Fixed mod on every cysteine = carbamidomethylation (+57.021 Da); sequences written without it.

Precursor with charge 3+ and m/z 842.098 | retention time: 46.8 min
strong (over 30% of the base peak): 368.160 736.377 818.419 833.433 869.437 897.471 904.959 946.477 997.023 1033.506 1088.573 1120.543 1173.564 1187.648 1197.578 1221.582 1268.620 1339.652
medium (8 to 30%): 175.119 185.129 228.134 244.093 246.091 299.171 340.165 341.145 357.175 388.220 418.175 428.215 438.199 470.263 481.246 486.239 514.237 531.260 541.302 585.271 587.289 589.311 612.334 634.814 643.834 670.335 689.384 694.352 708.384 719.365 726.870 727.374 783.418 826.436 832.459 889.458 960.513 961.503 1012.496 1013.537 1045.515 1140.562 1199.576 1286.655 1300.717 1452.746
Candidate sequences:
- ATMNLALAGDILAAGQDAHCQLLR picked at isotope +1, probability 0.90
Modified residues: only the fixed ones
Elemental formula: C106H179N33O34S2
Calculated mass: 2522.2734 Da
Protein: Guanine nucleotide-exchange factor SEC12 (PREB, Q9HCU5)
Residues: 71-94
Taxon: Homo sapiens
Order not fixed by the main ion series: A1-N4, G9-D10, C20-L23
Annotation:
175.119 y1
689.384 y5
826.436 y6
897.471 y7
1012.496 y8
1140.562 y9
1197.578 y10
1268.620 y11
634.814 y11^2+
1339.652 y12
670.335 y12^2+
1452.746 y13
726.870 y13^2+
783.418 y14^2+
869.437 y16^2+
904.959 y17^2+
961.503 y18^2+
997.023 y19^2+
418.175 b4
531.260 b5
514.237 b5-17
585.271 b6-17
244.093 AGD internal
299.171 NLA internal
357.175 LAGD internal
727.374 y13^2+ isotope

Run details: Sampled organism(s): Homo sapiens. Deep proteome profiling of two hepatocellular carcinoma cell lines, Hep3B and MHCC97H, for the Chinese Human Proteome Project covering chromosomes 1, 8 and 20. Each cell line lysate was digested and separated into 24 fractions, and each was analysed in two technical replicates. Sample details: run type: fraction series; strain: MHCC97H; material: cells; health: hepatocellular carcinoma; method: Q Exactive, data-dependent LC-MS/MS; fraction: fraction 16. Fragmentation | HCD.